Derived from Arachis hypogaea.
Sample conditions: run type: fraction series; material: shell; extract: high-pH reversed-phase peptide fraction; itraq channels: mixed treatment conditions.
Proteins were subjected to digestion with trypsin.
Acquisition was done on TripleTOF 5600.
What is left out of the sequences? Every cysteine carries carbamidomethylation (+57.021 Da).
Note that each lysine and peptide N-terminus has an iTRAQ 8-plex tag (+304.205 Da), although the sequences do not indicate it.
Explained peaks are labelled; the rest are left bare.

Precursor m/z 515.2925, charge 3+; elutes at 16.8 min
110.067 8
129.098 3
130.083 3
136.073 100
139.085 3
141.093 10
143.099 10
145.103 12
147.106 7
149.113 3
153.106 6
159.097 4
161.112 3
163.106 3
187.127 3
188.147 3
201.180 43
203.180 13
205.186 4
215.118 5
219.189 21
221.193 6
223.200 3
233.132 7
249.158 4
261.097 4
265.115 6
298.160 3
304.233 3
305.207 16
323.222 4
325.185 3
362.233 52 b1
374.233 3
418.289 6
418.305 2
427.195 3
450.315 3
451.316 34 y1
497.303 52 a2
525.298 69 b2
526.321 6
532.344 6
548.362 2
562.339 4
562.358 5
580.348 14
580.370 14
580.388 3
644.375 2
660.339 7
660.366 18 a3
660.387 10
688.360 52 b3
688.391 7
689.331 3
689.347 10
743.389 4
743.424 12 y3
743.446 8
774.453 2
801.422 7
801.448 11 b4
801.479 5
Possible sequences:
* GYYIYEK (99%)
Mods: only the fixed ones; Elemental formula: C60[13C]14H110N14[15N]2O19; Precursor error: +0.9 ppm; Bonds covered: 5 of 6; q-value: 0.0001; Residues whose order the peaks leave open: Y5-E6